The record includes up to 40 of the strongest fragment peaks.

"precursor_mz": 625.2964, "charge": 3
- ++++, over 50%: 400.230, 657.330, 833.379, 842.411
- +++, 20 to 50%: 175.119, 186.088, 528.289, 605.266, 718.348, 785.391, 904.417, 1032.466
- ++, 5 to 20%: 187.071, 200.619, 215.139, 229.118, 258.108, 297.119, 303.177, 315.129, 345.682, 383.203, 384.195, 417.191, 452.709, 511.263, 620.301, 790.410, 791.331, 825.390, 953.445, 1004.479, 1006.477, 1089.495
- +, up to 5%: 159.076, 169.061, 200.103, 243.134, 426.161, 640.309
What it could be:
1. FDRGEIDAQGQEQPQR: 99%
Elemental formula: C77H120N26O29 | Error: -2.2 ppm | Share of listed intensity explained: 92% | Bonds covered: 11 of 15 | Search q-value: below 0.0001 | From protein: Chaperone DnaJ domain protein (Pden_0507, A1AZC5) | Organism: Paracoccus denitrificans | Measured neutral mass: 1872.867 Da | Order not fixed by the main ion series: F1-E5
Peak identities:
| m/z | ion |
|---|---|
| 175.119 | y1 |
| 303.177 | y2 |
| 400.230 | y3 |
| 200.619 | y3++ |
| 528.289 | y4 |
| 657.330 | y5 |
| 785.391 | y6 |
| 842.411 | y7 |
| 605.266 | b5 |
| 718.348 | b6 |
| 833.379 | b7 |
| 417.191 | b7++ |
| 904.417 | b8 |
| 452.709 | b8++ |
| 1032.466 | b9 |
| 1089.495 | b10 |
| 383.203 | y3-NH3 |
| 511.263 | y4-NH3 |
| 640.309 | y5-NH3 |
| 384.195 | y6-H2O++ |
| 825.390 | y7-NH3 |
| 953.445 | y8-NH3 |
| 1004.479 | a9 |
| 159.076 | int. GE-CO |
| 169.061 | int. GE-H2O |
| 186.088 | int. QG |
| 187.071 | int. GE |
| 200.103 | int. AQ |
| 215.139 | int. EI-CO |
| 229.118 | int. ID |
| 243.134 | int. EI |
| 258.108 | int. QE |
| 315.129 | int. DAQ |

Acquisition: Taxonomy: Paracoccus denitrificans SD1. Sample conditions: material: cells. The enzyme used for digestion was trypsin. Measured on Orbitrap Exploris 480 (HCD).